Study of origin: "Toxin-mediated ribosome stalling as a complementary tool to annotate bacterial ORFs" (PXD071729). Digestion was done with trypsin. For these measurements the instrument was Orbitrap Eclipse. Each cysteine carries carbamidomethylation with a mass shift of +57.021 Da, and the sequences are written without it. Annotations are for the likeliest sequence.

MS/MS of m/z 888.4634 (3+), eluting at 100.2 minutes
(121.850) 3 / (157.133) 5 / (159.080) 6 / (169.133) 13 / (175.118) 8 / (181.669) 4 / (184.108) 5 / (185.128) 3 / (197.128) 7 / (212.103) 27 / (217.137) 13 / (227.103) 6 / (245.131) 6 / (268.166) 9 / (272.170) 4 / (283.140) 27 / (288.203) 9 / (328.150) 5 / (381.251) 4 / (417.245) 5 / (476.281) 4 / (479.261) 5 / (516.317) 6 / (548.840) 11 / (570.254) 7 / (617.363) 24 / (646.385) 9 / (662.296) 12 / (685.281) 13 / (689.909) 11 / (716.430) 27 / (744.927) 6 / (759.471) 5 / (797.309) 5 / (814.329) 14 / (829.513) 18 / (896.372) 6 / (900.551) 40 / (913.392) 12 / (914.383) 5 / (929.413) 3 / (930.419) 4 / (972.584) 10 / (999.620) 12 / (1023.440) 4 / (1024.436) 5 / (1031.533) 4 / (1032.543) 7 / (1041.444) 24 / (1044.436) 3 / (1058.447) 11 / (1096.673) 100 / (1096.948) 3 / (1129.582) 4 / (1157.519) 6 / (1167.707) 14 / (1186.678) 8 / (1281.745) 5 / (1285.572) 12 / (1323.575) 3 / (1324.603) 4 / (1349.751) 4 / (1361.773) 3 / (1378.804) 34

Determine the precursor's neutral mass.
2662.368 Da, i.e. (m/z − 1.00728) × 3.

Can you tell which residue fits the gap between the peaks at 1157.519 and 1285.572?
Gap of 128.053 observed, consistent with residue mass 128.059 for glutamine (Q).

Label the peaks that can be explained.
175.12 y1, 288.20 y2, 417.25 y3, 516.32 y4, 617.36 y5, 716.43 y6, 829.51 y7, 900.55 y8, 999.62 y9, 1096.67 y10, 548.84 y10²⁺, 1167.71 y11, 1281.75 y12, 1378.80 y13, 689.91 y13²⁺, 245.13 b2, 929.41 b8, 1058.45 b9, 1157.52 b10, 1285.57 b11, 1361.77 y13-NH3, 744.93 y14-H2O²⁺, 217.14 a2, 169.13 internal PV-CO, 184.11 internal PN-CO, 197.13 internal PV, 212.10 internal PN, 227.10 internal PE, 268.17 internal APV, 283.14 internal PNA, 328.15 internal PET, 381.25 internal PVAL, 479.26 internal PNAPV, 570.25 internal PETNQ, 685.28 internal PETNQD

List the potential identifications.
MLPETNQDEVQPNAPVALVTVEIR
Match confidence: almost certain, 99%
Further peaks fit a co-eluting peptide: AIENYDVNVIGITLSR (2+, m/z 888.98): 185.13 b2, 476.28 y4, 646.39 y6, 759.47 y7, 972.58 y9, 1186.68 y11, 1349.75 y12